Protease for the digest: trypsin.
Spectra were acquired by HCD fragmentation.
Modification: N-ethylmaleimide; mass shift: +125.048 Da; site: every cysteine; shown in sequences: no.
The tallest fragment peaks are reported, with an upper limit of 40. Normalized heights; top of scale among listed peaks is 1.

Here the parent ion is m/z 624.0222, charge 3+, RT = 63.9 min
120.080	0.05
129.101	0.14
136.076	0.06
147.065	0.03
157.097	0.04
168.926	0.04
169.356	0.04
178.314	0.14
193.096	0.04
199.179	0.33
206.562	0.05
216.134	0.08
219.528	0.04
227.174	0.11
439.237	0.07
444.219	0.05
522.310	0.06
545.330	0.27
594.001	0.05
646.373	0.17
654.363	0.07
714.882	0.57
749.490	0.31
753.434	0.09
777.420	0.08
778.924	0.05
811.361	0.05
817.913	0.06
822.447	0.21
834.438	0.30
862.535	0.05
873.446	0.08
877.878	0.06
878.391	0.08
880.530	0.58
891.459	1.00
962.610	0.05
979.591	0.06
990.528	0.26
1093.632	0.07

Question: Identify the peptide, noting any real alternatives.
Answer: LLSKPPLMVGGMTPTTVK
Estimated confidence: 0.99

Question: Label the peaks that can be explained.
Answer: {"891.459": "y9", "880.530": "b8", "714.882": "y14++", "199.179": "a2", "749.490": "b7", "834.438": "y8", "545.330": "y5", "990.528": "y10", "822.447": "y16++", "646.373": "y6", "129.101": "y1-H2O", "227.174": "b2", "777.420": "y7", "873.446": "y9-H2O", "216.134": "int. SK", "654.363": "b13-H2O++", "439.237": "int. PPLM", "1093.632": "b11", "979.591": "b9", "778.924": "y15++", "157.097": "int. VG"}

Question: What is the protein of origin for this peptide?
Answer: BY PROTMAP: gi|342319354|gb|EGU11303.1| Fatty acid synthase [Rhodotorula glutinis ATCC 204091] (FGENESH: predicted gene_1.266, A0A0K3C7H0, Rhodotorula toruloides), residues 666 to 683; number of other genes with the same peptide: 3.